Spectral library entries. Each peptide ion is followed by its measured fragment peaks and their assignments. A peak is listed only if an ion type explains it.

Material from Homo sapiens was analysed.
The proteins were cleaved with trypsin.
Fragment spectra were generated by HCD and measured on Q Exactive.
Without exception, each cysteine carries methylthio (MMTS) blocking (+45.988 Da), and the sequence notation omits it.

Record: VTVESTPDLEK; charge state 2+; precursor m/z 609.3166
86.097,16.5 immonium L/I
129.102,21.9 y1-H2O
130.086,13.3 y1-NH3
147.113,16.8 y1
173.128,100.0 a2
183.112,43.4 b2-H2O
201.123,86.8 b2
213.087,13.3 int PD
229.117,22.1 int VE
258.145,5.0 y2-H2O
276.154,10.0 y2
282.180,27.1 b3-H2O
326.169,12.5 int PDL
389.239,18.1 y3
455.213,15.0 int PDLE
601.318,77.8 y5
702.365,14.5 y6
789.397,77.6 y7
900.433,21.6 y8-H2O
918.442,75.4 y8
1017.508,46.6 y9
1118.545,10.3 y10
Posterior probability: 0.99

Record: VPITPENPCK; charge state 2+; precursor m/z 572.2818
84.045,13.3 immonium E-H2O
84.081,30.2 immonium K-NH3
86.097,100.0 immonium L/I
87.056,12.7 immonium N
102.055,13.6 immonium E
129.102,38.3 y1-H2O
130.086,13.0 y1-NH3
147.112,26.6 y1
169.133,33.1 a2
197.128,40.3 b2
312.191,26.3 int PIT
341.145,13.4 int PEN
393.161,30.6 y3
507.204,14.7 y4
513.745,19.7 y9-H2O 2+
522.748,34.7 y9 2+
733.297,73.5 y6
834.344,78.5 y7
947.429,30.4 y8
Posterior probability: 0.99